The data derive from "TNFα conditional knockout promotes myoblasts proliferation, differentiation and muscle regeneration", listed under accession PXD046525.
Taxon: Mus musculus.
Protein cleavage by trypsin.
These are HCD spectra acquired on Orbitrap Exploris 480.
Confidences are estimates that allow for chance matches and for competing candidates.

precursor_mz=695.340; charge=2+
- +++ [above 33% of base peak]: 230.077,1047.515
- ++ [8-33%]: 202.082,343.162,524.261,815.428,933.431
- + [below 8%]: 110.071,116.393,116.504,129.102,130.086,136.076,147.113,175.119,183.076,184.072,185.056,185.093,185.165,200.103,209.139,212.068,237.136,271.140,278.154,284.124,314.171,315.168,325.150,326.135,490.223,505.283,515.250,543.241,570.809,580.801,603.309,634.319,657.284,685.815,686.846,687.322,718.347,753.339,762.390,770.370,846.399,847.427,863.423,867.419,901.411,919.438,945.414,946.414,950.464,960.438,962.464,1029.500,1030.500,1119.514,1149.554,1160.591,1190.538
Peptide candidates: {"NDIPSTQENLMK": "secure, 99%"}
Calculated mass: 1388.6606 Da | Matched intensity: 74% | Backbone bonds with an ion: 9 of 11 | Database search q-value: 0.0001 | Species: Mus musculus | Precursor neutral mass: 1388.665 Da | Residues whose order the peaks leave open: N1-D2, N9-L10
Assigned peaks: 129.10 y1-H2O | 130.09 y1-NH3 | 147.11 y1 | 185.09 int. PS | 202.08 a2 | 212.07 b2-H2O | 230.08 b2 | 278.15 y2 | 315.17 a3 | 325.15 b3-H2O | 326.14 b3-NH3 | 343.16 b3 | 505.28 y4 | 515.25 y9-H2O++ | 524.26 y9++ | 543.24 int. PSTQE | 580.80 y10++ | 634.32 y5 | 657.28 int. PSTQEN | 762.39 y6 | 846.40 y7-NH3 | 863.42 y7 | 933.43 y8-NH3 | 950.46 y8 | 1029.50 y9-H2O | 1030.50 y9-NH3 | 1047.52 y9 | 1160.59 y10
Probable co-eluting peptide: AQAWSQDIAEDR, charge 2, m/z 695.33; its peaks: 175.12 y1 | 200.10 b2 | 271.14 b3 | 490.22 y4 | 603.31 y5 | 1119.51 y9 | 1190.54 y10